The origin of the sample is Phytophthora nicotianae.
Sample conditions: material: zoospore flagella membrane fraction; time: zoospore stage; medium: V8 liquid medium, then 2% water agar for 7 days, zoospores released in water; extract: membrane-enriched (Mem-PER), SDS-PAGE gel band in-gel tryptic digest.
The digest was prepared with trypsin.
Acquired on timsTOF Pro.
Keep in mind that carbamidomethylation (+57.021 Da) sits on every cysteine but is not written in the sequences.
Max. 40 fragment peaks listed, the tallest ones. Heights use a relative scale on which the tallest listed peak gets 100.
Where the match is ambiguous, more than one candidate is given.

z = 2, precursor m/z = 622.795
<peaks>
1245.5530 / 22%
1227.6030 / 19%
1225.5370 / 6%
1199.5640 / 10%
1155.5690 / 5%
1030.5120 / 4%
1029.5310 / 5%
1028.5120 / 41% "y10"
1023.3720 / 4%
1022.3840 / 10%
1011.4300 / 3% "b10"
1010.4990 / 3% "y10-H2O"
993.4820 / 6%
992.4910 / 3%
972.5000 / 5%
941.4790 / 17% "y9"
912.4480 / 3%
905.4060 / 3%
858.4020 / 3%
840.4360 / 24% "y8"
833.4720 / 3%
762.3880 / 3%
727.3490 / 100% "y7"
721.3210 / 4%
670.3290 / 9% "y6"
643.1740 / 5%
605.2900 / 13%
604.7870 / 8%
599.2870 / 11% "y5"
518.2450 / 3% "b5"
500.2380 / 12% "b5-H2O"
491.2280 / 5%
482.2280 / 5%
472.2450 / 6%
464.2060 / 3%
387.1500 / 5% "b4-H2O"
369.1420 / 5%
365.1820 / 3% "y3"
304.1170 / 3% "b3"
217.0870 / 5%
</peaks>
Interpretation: SESTIGASFMSK
Probability: 99%
PTMs: none; Molecular formula: C52H85N13O20S; Monoisotopic mass: 1243.5755 Da; Backbone bonds with an ion: 8 of 11; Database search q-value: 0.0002